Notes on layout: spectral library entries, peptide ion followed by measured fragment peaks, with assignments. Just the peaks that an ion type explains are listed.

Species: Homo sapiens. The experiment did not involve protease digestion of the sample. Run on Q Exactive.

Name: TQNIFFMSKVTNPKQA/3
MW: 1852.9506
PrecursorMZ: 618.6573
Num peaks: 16
101.071 15 imm Q
120.081 45 imm F
200.103 36 y2-H2O
201.087 24 y2-NH3
212.103 15 b2-H2O
218.114 26 y2
230.114 100 b2
344.158 31 b3
375.201 21 NIF internal
443.262 44 y4
457.240 13 b4
658.349 15 y6
972.538 13 y9
1250.654 17 y11
1397.724 85 y12
1624.859 85 y14
ID confidence: very strong, 99%